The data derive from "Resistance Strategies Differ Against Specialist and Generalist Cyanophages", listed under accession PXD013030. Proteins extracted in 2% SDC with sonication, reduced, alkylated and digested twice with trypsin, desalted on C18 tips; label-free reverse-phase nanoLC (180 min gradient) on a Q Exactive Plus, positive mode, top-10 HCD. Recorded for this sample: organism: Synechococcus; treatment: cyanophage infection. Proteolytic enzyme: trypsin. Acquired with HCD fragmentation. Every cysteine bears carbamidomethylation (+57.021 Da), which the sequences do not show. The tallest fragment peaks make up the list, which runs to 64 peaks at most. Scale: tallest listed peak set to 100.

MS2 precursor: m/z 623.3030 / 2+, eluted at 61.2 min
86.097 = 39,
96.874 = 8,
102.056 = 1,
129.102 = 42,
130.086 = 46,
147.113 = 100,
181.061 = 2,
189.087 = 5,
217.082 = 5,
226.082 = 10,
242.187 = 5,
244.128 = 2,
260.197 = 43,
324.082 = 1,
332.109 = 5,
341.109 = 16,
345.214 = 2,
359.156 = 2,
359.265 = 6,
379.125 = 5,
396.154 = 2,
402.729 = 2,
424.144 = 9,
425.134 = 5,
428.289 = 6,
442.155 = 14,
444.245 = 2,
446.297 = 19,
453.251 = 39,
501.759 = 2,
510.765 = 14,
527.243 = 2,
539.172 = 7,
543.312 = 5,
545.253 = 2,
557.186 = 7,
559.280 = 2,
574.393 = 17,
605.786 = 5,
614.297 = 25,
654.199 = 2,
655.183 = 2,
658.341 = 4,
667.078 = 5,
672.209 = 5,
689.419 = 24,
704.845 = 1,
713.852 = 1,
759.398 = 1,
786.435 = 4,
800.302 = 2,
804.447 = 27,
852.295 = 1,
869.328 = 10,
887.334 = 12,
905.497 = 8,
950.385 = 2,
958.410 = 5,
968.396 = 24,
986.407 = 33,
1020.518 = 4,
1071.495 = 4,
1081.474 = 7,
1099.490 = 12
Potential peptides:
1. (pyro)-QNDTDDKSVIK (0.99)
Modified residues: cyclisation to pyroglutamate on the N-terminus
Bond coverage: 9 of 10
Measured neutral mass: 1244.591 Da
Peaks accounted for:
86.097 → immonium L/I
129.102 → y1-H2O
130.086 → y1-NH3
147.113 → y1
189.087 → internal-DT-CO
217.082 → internal-DT
226.082 → b2
242.187 → y2-H2O
244.128 → internal-DK
260.197 → y2
324.082 → b3-NH3
332.109 → internal-DTD
341.109 → b3
345.214 → y6^2
359.156 → internal-DDK
359.265 → y3
402.729 → y7^2
424.144 → b4-H2O
425.134 → b4-NH3
428.289 → y4-H2O
442.155 → b4
444.245 → y8-H2O^2
446.297 → y4
453.251 → y8^2
501.759 → y9-H2O^2
510.765 → y9^2
539.172 → b5-H2O
557.186 → b5
574.393 → y5
614.297 → prec-H2O^2
654.199 → b6-H2O
655.183 → b6-NH3
672.209 → b6
689.419 → y6
786.435 → y7-H2O
800.302 → b7
804.447 → y7
869.328 → b8-H2O
887.334 → b8
905.497 → y8
958.410 → a9
968.396 → b9-H2O
986.407 → b9
1020.518 → y9
1071.495 → a10
1081.474 → b10-H2O
1099.490 → b10